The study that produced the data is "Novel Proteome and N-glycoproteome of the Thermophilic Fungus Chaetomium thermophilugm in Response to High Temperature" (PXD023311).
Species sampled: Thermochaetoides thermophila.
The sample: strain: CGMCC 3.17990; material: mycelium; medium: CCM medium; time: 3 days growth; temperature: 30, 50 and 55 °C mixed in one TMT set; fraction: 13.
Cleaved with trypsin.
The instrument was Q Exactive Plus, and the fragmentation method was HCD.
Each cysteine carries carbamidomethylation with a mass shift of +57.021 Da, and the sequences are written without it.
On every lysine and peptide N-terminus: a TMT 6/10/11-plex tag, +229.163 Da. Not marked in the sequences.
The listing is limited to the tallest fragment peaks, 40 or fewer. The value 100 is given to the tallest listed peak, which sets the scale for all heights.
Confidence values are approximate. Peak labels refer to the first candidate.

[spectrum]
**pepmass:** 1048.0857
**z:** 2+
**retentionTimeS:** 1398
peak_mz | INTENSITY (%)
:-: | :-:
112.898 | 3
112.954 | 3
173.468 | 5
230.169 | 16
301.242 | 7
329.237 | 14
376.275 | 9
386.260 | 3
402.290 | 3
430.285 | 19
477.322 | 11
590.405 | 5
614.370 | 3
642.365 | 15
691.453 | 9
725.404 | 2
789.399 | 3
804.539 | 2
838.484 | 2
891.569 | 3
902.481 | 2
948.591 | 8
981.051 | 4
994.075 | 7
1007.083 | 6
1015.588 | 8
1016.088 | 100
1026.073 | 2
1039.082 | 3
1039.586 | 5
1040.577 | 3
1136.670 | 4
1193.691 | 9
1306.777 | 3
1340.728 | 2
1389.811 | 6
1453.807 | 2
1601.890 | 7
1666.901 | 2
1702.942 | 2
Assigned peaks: tag ion at 230.169 | a1 at 301.242 | b1 at 329.237 | y1 at 376.275 | a2 at 402.290 | b2 at 430.285 | y2 at 477.322 | y3 at 590.405 | a4 at 614.370 | b4 at 642.365 | y4 at 691.453 | b5-CH4SO at 725.404 | b5 at 789.399 | y5 at 804.539 | b6-CH4SO at 838.484 | y6 at 891.569 | b6 at 902.481 | y7 at 948.591 | precursor-CH4SO 2+ at 1016.088 | precursor-H2O 2+ at 1039.082 | precursor-H2O 2+ isotope at 1039.586 | y9 at 1136.670 | y10 at 1193.691 | y11 at 1306.777 | b12-CH4SO at 1340.728 | y12-CH4SO at 1389.811 | y12 at 1453.807 | y14-CH4SO at 1601.890 | y15-CH4SO at 1702.942
Rank 1: VTPDM[Oxidation]LGSTGSITITK, 0.99
Molecular formula: C85[13C]8H161N19[15N]2O30S; Matched intensity: 86%; Cleavages seen: 13 of 15; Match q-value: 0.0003; Protein match: Mitochondrial heat shock protein 60-like protein (CTHT_0006080, G0RYB3); Position in protein: 338-353; Species: Chaetomium thermophilum; Order taken from the database: P3-D4, S8-T9